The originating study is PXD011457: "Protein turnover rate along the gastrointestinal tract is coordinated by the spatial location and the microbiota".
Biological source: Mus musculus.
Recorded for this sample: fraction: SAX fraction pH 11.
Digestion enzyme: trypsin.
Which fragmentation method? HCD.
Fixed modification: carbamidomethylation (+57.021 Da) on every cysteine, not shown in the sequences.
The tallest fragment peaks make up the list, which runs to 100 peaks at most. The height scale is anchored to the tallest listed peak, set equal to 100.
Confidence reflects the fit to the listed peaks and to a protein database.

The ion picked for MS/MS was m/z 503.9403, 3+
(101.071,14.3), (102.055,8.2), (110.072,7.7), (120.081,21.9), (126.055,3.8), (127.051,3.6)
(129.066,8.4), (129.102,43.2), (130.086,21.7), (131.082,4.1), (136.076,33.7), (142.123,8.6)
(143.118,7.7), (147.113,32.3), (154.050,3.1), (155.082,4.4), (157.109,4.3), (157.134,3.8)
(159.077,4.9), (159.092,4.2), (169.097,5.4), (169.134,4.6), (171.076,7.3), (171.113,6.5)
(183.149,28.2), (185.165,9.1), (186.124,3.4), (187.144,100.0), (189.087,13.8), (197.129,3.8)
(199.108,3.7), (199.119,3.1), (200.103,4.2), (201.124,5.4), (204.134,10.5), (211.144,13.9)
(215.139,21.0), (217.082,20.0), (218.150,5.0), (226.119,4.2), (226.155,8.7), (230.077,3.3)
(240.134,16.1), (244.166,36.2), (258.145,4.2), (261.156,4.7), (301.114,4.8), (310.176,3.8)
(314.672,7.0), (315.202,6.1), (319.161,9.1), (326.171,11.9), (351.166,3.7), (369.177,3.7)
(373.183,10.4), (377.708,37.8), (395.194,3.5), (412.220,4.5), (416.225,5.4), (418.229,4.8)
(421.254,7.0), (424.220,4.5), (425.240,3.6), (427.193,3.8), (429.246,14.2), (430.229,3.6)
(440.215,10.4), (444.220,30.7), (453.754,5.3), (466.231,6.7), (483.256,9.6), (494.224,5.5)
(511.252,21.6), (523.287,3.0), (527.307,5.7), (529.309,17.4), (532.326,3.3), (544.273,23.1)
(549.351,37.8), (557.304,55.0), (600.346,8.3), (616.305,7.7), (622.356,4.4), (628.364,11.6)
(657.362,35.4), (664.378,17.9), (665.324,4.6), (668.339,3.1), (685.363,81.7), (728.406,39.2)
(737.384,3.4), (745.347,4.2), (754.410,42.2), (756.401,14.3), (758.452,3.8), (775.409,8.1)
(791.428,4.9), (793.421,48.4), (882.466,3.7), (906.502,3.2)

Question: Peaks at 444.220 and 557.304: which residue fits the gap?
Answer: gap=113.084; residue=leucine or isoleucine (L/I); residue mass=113.084

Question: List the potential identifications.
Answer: RSEALAGAPLDNAPK
Conf.: 99%

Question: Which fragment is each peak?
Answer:
147.113  y1
244.166  y2
315.202  y3
429.246  y4
544.273  y5
657.362  y6
754.410  y7
377.708  y7++
882.466  y9
373.183  b3
444.220  b4
557.304  b5
314.672  b6++
685.363  b7
756.401  b8
129.102  y1-H2O
130.086  y1-NH3
226.155  y2-H2O
412.220  y4-NH3
737.384  y7-NH3
427.193  b4-NH3
668.339  b7-NH3
418.229  b9-H2O++
416.225  a4
529.309  a5
728.406  a8
200.103  internal-AGA
226.119  internal-GAP
301.114  internal-DNA
326.171  internal-PLD
440.215  internal-PLDN
511.252  internal-PLDNA
102.055  imm(E)
Likely interfering peptide: TLEDFRVK, charge 2, m/z 504.28; its peaks: b2 215.139, y4 549.351, y5 664.378, y6 793.421, y7 906.502